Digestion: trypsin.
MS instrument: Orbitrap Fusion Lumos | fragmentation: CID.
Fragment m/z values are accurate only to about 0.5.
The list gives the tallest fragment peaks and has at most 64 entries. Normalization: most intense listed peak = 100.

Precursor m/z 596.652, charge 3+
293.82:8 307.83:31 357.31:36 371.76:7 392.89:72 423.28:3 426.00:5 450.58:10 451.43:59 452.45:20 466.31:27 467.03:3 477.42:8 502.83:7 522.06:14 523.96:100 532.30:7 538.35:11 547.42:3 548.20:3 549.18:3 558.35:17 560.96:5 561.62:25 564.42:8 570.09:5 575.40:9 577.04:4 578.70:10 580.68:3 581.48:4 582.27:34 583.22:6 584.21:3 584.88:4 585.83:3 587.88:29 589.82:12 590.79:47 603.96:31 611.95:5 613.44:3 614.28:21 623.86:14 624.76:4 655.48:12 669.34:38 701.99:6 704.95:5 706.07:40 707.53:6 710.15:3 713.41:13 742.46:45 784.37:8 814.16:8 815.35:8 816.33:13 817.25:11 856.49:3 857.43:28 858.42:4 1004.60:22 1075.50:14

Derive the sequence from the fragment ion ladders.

The 3+ precursor at m/z 596.652 corresponds to a neutral mass of 1786.934 Da.

The y ladder begins at 19.018 (water plus a proton) and is read from the C-terminus:
y1 451.43: +432.41 = K(+304.21)
y2 582.27: +130.84 = M
y3 742.46: +160.19 = C(+57.02)
y4 857.43: +114.97 = D
y5 1004.60: +147.17 = F
y6 1075.50: +70.90 = A
Last y -> MH+ (whole peptide): 712.44 = an unresolved gap

Take a proton (1.007) as the start and read the b series from the N-terminus:
b2 477.42: +476.41 = perhaps A + T, or D + G, after taking off the terminal +304.21 (order unknown)
b3 614.28: +136.86 = H
b4 713.41: +99.13 = V
b5 784.37: +70.96 = A

These steps get as far as [gap 476.41]HVAFDC(cam)MK(tmtpro), leaving the gaps open.

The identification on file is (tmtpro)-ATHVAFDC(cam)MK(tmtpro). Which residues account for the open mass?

476.41 = (tmtpro)-AT (calculated 476.292)
The whole peptide comes to 1786.936 Da, against 1786.934 measured.

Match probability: 99%
Explained peaks:
451.43: y1+
582.27: y2+
742.46: y3+
371.76: y3++
857.43: y4+
1004.60: y5+
502.83: y5++
1075.50: y6+
538.35: y6++
587.88: y7++
477.42: b2+
614.28: b3+
307.83: b3++
713.41: b4+
357.31: b4++
784.37: b5+
392.89: b5++
466.31: b6++
523.96: b7++
603.96: b8++
669.34: b9++
564.42: y2-H2O+
590.79: precursor-H2O+++
452.45: y1+ M+1
583.22: y2+ M+1
858.42: y4+ M+1